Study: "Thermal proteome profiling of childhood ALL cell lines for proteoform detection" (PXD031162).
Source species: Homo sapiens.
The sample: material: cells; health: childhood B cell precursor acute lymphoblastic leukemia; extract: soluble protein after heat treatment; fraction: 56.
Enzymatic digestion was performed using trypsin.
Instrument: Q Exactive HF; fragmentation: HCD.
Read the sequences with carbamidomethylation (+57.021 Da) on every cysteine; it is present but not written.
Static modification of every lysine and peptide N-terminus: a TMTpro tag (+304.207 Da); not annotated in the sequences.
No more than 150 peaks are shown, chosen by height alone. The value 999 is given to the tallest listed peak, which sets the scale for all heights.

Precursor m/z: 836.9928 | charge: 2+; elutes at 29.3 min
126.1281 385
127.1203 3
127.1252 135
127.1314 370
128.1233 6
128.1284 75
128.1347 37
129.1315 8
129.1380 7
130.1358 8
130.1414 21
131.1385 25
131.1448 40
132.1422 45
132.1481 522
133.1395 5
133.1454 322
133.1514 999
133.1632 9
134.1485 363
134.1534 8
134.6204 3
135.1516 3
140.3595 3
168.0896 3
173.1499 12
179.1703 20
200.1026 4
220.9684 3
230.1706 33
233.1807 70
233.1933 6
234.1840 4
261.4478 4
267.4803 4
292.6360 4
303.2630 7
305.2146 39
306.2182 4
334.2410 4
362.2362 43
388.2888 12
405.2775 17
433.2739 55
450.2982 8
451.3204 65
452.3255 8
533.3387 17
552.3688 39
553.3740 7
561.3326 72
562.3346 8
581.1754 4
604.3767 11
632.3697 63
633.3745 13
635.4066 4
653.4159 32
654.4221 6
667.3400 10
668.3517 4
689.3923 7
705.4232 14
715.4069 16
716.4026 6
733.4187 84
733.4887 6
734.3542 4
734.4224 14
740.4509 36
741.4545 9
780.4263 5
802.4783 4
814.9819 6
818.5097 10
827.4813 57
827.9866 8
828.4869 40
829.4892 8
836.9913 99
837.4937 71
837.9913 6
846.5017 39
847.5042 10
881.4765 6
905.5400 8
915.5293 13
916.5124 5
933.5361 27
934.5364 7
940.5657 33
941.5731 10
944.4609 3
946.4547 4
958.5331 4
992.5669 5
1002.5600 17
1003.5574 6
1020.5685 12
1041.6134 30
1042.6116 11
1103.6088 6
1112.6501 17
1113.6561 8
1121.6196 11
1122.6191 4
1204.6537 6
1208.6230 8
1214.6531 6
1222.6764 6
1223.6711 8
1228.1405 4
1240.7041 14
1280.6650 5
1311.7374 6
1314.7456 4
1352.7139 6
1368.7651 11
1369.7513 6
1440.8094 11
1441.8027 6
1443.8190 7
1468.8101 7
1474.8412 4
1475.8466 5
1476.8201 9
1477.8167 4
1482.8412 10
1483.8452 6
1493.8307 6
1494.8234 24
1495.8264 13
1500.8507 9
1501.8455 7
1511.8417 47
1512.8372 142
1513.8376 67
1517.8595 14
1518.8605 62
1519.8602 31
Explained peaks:
451.3204 y1 +K
552.3688 y2 +T
653.4159 y3 +T
740.4509 y4 +S
827.4813 y5 +S
940.5657 y6 +L
1041.6134 y7 +T
1112.6501 y8 +A
1240.7041 y9 +Q
1311.7374 y10 +A
362.2362 b1 +G
433.2739 b2 +A
561.3326 b3 +Q
632.3697 b4 +A
733.4187 b5 +T
846.5017 b6 +L
933.5361 b7 +S
1020.5685 b8 +S
1121.6196 b9 +T
635.4066 y3-H2O
715.4069 b5-H2O
915.5293 b7-H2O
916.5124 b7-NH3
1002.5600 b8-H2O
1103.6088 b9-H2O
1204.6537 b10-H2O
334.2410 a1
405.2775 a2
533.3387 a3
604.3767 a4
705.4232 a5
818.5097 a6
905.5400 a7
992.5669 a8
836.9913 prec++
200.1026 internal AQ
305.2146 tag ion
126.1281 reporter
127.1203 reporter
127.1252 reporter
127.1314 reporter
128.1233 reporter
128.1284 reporter
128.1347 reporter
129.1315 reporter
129.1380 reporter
130.1358 reporter
130.1414 reporter
131.1385 reporter
131.1448 reporter
132.1422 reporter
132.1481 reporter
133.1395 reporter
133.1454 reporter
133.1514 reporter
134.1485 reporter
134.1534 reporter
135.1516 reporter
306.2182 tag ion M+1
452.3255 y1 M+1
553.3740 y2 M+1
562.3346 b3 M+1
633.3745 b4 M+1
654.4221 y3 M+1
734.4224 b5 M+1
741.4545 y4 M+1
828.4869 y5 M+1
829.4892 y5 M+2
837.4937 prec++ M+1
837.9913 prec++ M+2
847.5042 b6 M+1
934.5364 b7 M+1
941.5731 y6 M+1
1003.5574 b8-H2O M+1
1042.6116 y7 M+1
1113.6561 y8 M+1
1122.6191 b9 M+1
Candidate peptides:
1) GAQATLSSTTK: 99%
PTMs: only the fixed ones; Theoretical neutral mass: 1671.9652 Da; Bond coverage: 10 of 10; Protein match: Protein flightless-1 homolog (FLII, Q13045); Organism: Homo sapiens; Neutral mass: 1671.971 Da